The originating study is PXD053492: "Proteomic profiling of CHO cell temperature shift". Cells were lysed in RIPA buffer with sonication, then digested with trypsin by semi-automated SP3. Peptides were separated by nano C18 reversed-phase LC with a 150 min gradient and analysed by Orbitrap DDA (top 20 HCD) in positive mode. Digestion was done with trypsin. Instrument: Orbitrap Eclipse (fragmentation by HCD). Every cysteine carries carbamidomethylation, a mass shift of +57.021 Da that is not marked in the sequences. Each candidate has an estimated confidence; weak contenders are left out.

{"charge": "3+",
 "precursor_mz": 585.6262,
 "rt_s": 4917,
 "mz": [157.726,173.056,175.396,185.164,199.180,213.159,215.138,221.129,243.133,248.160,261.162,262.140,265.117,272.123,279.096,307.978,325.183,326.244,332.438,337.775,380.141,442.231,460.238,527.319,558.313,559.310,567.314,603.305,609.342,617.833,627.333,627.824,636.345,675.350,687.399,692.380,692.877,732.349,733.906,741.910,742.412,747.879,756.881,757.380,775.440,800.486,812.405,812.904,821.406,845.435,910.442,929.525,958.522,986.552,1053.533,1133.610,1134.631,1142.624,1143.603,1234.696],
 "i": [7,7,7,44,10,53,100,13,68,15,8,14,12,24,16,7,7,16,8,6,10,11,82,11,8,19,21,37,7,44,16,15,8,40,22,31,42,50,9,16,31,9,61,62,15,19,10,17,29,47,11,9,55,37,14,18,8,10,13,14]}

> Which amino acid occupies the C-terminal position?
K, that is, lysine.

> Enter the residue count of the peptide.
Length: 15 residues.

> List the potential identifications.
IEYDTFGELKVPTDK (confidence 90%)

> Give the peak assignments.
262.14 → y2 +DK
460.24 → y4 +PT
559.31 → y5 +V
687.40 → y6 +K
800.49 → y7 +L
929.53 → y8 +E
986.55 → y9 +G
1133.61 → y10 +F
567.31 → y10^2
617.83 → y11^2 +T
675.35 → y12^2 +D
756.88 → y13^2 +Y
821.41 → y14^2 +E
243.13 → b2 +IE
442.23 → y4-H2O
558.31 → y10-H2O^2
747.88 → y13-H2O^2
812.41 → y14-H2O^2
215.14 → a2
279.10 → int. YD
380.14 → int. YDT
757.38 → y13^2+i
812.90 → y14-H2O^2+i
Probable second peptide in the scan: LVILEGELER (2+), giving b2 213.16, b3 326.24, y5 603.31, y6 732.35, y7 845.44, y8 958.52